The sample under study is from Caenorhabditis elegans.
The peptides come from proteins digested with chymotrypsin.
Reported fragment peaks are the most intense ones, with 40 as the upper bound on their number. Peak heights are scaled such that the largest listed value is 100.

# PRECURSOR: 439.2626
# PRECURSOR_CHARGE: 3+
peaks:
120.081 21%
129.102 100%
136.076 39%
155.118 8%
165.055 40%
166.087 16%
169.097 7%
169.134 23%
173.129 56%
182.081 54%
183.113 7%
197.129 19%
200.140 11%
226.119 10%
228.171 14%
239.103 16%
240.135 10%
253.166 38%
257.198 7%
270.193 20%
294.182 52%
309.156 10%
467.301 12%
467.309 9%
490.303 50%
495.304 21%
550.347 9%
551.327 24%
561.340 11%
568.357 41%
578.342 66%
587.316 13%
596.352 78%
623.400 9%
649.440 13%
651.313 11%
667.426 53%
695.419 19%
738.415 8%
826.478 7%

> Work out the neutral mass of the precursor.
1314.766 Da, the result of (m/z minus 1.00728) times 3.

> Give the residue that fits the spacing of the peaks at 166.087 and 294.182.
It works out to 128.095, which fits lysine (K) (residue mass 128.095).

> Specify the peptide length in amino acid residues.
A total of 12 residues.

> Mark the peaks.
166.09 is y1; 294.18 is y2; 197.13 is y3^2; 490.30 is y4; 561.34 is y5; 257.20 is b2; 129.10 is b2^2; 826.48 is b8; 738.42 is b7-NH3; 240.14 is internal-AAP; 120.08 is Imm-F

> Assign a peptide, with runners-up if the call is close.
KKVAQEAAPVKF - secure, 99%

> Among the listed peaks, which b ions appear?
b2 and b8.

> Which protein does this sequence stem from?
Myb-binding protein 1A-like protein (CELE_R02F2.7, Q21649), residues 422 to 433.

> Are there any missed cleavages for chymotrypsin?
No, none.